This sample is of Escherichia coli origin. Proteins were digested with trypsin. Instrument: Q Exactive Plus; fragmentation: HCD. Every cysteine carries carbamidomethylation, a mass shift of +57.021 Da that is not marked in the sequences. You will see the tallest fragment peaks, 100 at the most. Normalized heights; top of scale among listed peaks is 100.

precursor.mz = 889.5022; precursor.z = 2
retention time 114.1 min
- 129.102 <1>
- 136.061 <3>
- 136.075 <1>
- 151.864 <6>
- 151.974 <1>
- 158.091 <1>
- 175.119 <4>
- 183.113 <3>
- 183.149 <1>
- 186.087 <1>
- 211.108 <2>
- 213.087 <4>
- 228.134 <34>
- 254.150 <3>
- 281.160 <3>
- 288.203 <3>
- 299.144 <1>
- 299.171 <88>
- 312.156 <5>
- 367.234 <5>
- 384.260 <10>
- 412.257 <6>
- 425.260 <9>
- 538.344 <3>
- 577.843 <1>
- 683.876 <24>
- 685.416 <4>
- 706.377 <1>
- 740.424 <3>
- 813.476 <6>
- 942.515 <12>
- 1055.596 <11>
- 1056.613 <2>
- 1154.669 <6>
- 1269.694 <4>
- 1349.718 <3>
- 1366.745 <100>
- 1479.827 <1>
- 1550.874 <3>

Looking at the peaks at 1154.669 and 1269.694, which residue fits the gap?
The spacing comes out at 115.025. That corresponds to aspartate (D), residue mass 115.027.

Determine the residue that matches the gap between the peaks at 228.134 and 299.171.
The step is 71.037; alanine (A) has residue mass 71.037 and matches it.

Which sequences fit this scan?
LNALPDVLEQFIHLR
Probability: 99%
Could also be: n/a

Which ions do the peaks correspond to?
175.119 y(1) +R; 288.203 y(2) +L; 425.260 y(3) +H; 538.344 y(4) +I; 685.416 y(5) +F; 813.476 y(6) +Q; 942.515 y(7) +E; 1055.596 y(8) +L; 1154.669 y(9) +V; 577.843 y(9)²⁺; 1269.694 y(10) +D; 1366.745 y(11) +P; 683.876 y(11)²⁺; 1479.827 y(12) +L; 740.424 y(12)²⁺; 1550.874 y(13) +A; 228.134 b(2) +LN; 299.171 b(3) +A; 412.257 b(4) +L; 158.091 y(1)-NH3; 1349.718 y(11)-NH3; 211.108 b(2)-NH3; 281.160 b(3)-H2O; 706.377 b(7)-NH3; 384.260 a(4); 186.087 NA internal; 213.087 PD internal; 312.156 PDV internal

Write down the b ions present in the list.
b2, b3 and b4.

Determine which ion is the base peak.
The ion y(11) accounts for m/z 1366.745: the last 11 residues (PDVLEQFIHLR), charge 1+.